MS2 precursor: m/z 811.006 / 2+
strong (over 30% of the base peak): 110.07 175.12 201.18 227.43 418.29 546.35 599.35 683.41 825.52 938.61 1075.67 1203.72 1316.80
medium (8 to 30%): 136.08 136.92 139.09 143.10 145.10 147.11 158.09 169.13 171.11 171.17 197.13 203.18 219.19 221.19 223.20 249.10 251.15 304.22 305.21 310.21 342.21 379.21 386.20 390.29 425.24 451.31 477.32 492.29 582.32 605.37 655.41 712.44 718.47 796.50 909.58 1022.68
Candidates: {"[iTRAQ8plex]-LQHLLLPVLDR": "99%"}
Modifications: an iTRAQ 8-plex tag on the N-terminus
Chemical formula: C68[13C]7H129N20[15N]O18
Intensity explained: 67%
Bonds covered: 7 of 10
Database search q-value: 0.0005
Protein's organism: Capra hircus
Precursor neutral mass: 1619.997 Da
Residues the ladder does not order: P7-D10
Assignments: 175.12: y1+ +R; 599.35: y5+; 712.44: y6+ +L; 825.52: y7+ +L; 938.61: y8+ +L; 1075.67: y9+ +H; 1203.72: y10+ +Q; 418.29: b1+ +[iTRAQ8plex]-L; 546.35: b2+ +Q; 683.41: b3+ +H; 796.50: b4+ +L; 909.58: b5+ +L; 1022.68: b6+ +L; 158.09: y1-NH3+; 386.20: y3-NH3+; 582.32: y5-NH3+; 655.41: a3+; 169.13: int PV-CO; 197.13: int PV; 251.15: int HL; 310.21: int LPV; 379.21: int QHL; 425.24: int PVLD; 477.32: int HLLL; 492.29: int QHLL; 110.07: imm H; 305.21: whole tag

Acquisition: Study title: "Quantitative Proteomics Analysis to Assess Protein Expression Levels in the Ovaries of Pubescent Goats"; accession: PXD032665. Source species: Capra hircus. Recorded for this sample: strain: Anhui white goat; material: ovary; itraq mix: prepubertal and pubertal ovaries. Digest: trypsin. Mass spectrometer: Q Exactive HF.